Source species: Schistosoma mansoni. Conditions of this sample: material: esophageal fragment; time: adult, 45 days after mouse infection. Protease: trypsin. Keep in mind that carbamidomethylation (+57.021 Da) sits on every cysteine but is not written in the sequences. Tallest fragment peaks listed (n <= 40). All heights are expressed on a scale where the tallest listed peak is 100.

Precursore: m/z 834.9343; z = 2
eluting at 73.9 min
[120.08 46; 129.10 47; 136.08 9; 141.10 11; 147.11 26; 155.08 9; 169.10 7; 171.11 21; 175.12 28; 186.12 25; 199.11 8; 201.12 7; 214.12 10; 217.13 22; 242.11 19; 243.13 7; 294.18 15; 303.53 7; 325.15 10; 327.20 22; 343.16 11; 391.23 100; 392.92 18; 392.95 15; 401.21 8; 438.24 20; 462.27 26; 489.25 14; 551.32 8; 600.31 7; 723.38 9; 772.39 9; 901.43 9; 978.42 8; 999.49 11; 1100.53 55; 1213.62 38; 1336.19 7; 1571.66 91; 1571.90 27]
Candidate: TPGSLLTFENFAPFK
P(correct): 99%
PTMs: none
Chemical formula: C80H117N17O22
Calculated monoisotopic mass: 1667.8559 Da
Error: -1.1 ppm
Intensity explained: 60%
Bonds covered: 10 of 14
Precursor neutral mass: 1667.854 Da
Residues whose order the peaks leave open: T1-P2, G3-S4, F8-E9, N10-F11
Identified fragments: 120.08 = imm. F, 129.10 = y1-H2O, 141.10 = internal-AP-CO, 147.11 = y1, 155.08 = internal-PG, 169.10 = internal-AP, 171.11 = a2, 199.11 = b2, 201.12 = internal-SL, 242.11 = internal-PGS, 294.18 = y2, 325.15 = b4-H2O, 343.16 = b4, 391.23 = y3, 438.24 = b5-H2O, 462.27 = y4, 551.32 = b6-H2O, 723.38 = y6, 999.49 = y8, 1100.53 = y9, 1213.62 = y10